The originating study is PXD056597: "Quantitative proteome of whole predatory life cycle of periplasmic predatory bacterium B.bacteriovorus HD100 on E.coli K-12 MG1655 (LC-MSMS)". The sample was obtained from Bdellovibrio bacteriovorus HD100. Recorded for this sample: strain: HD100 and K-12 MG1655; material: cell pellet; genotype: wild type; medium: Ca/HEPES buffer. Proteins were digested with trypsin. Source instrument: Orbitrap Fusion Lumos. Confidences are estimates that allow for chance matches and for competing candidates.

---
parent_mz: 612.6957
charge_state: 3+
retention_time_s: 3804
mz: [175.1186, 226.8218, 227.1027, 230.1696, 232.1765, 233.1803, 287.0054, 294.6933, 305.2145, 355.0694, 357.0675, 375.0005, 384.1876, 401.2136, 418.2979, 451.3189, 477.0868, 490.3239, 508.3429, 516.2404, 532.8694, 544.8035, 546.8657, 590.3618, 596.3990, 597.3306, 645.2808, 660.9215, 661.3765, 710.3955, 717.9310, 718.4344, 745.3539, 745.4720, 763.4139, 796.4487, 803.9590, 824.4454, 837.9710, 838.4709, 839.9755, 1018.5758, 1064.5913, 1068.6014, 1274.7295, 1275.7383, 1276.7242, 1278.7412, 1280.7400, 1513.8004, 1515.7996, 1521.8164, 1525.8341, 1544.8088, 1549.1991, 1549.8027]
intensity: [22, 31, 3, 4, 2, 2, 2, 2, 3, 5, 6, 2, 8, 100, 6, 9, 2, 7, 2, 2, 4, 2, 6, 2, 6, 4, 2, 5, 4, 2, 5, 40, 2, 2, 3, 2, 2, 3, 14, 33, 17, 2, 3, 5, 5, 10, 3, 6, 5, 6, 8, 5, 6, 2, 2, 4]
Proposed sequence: (+304.21)-IK(+304.21)ELVEDPER
Assignment confidence: firm, 99%
Lower-ranked matches: none close
Mods: a TMTpro tag on the N-terminus and a TMTpro tag on K2
Precursor error: +0.2 ppm
Share of listed intensity explained: 46%
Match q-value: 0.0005
From protein: Dihydrolipoyllysine-residue succinyltransferase component of 2-oxoglutarate dehydrogenase complex (sucB, Q6MJP1)
Order taken from the database: K2-E3, P8-E9
Peak identities:
175.12: y1
227.10: internal-PE
305.21: intact tag
384.19: y3-NH3
401.21: y3
418.30: b1
490.32: b3^2+
516.24: y4
546.87: b4^2+
596.40: b5^2+
645.28: y5
660.92: b6^2+
718.43: b7^2+